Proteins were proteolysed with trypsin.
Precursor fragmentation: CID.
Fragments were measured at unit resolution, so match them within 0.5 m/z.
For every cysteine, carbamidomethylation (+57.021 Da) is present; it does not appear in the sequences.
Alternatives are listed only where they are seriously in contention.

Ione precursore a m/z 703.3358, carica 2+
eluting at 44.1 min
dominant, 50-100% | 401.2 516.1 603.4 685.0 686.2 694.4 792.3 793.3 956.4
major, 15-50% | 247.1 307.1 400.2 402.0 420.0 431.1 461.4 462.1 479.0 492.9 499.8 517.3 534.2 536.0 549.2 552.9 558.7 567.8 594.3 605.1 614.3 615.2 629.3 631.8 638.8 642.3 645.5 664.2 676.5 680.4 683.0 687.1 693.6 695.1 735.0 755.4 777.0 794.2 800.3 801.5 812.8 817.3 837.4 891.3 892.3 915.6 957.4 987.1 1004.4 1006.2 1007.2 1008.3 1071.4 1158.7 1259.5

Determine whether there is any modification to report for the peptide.
No modifications to list.

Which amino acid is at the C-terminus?
K (lysine).

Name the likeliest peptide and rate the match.
ISAQDVEENICK
Confidence: 0.99

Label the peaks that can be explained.
307.1 y2 | 400.2 b4 | 420.0 y3 | 516.1 y4-H2O | 517.3 y4-H2O iso1 | 534.2 y4 | 567.8 y9++ | 603.4 y10++ | 614.3 b6 | 694.4 precursor-H2O++ | 695.1 precursor-NH3++ | 792.3 y6 | 891.3 y7 | 1006.2 y8 | 1259.5 b11

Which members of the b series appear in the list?
b4, b6 and b11.

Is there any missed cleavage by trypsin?
Count: 0.